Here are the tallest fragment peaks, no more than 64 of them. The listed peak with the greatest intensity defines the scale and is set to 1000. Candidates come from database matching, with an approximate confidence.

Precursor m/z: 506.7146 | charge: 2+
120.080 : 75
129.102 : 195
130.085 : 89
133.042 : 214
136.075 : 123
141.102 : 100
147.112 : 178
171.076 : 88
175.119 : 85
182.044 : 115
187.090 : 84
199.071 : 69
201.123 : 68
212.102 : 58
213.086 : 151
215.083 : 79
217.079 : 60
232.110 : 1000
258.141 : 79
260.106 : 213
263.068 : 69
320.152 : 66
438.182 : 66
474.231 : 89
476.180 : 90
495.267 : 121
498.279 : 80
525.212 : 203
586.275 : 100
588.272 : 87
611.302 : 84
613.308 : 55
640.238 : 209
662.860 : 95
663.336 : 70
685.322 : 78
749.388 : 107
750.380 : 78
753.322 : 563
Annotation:
- 232.110: a2
- 753.322: y6
- 133.042: a1
- 260.106: b2
- 640.238: y5
- 525.212: y4
- 129.102: y1-H2O
- 147.112: y1
- 476.180: int. IDSC(+57.02)
- 130.085: y1-NH3
- 438.182: y3
Peptide: C(+57.02)VIDSC(+57.02)MK 99%
Elemental formula: C39H69N11O14S3
Mass error: -4.1 ppm
Intensity explained: 56%
Bonds covered: 5 of 7
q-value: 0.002
From protein: Eukaryotic translation initiation factor 3 subunit D (eif-3.D, P30642)
Location: 520-527

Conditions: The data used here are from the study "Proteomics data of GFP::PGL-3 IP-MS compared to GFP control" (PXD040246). Species: Caenorhabditis elegans. Sample conditions: material: embryos; treatment: heat stress (26 °C); extract: GFP-Trap immunoprecipitation. Proteolysis was carried out with trypsin. These are HCD spectra acquired on Orbitrap Exploris 480.